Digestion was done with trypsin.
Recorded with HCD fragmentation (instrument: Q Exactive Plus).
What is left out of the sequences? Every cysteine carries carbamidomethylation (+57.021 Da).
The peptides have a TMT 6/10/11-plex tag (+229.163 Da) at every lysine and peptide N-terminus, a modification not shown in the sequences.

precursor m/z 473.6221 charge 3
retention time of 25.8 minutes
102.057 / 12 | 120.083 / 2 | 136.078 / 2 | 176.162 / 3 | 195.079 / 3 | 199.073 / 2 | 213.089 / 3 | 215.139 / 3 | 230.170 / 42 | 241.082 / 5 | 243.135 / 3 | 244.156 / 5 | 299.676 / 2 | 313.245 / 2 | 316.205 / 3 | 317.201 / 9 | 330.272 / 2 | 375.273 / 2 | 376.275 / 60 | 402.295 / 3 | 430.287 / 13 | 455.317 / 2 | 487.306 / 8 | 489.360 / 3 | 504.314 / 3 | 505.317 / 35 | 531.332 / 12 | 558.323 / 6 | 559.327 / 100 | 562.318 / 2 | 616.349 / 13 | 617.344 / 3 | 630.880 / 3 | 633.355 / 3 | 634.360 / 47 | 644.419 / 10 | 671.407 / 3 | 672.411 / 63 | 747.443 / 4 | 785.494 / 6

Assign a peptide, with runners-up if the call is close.
SLELIEEK
Est. probability: 99%
Next best: none

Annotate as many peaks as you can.
- 376.275: y1
- 505.317: y2
- 634.360: y3
- 747.443: y4
- 317.201: b1
- 430.287: b2
- 559.327: b3
- 672.411: b4
- 785.494: b5
- 487.306: y2-H2O
- 244.156: y2-H2O++
- 616.349: y3-H2O
- 402.295: a2
- 531.332: a3
- 644.419: a4
- 215.139: int LE-CO
- 243.135: int LE
- 230.170: cleaved tag

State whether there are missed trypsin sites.
No missed cleavages.

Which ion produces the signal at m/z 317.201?
m/z 317.201, ion b1, the first residue (S), charge 1+.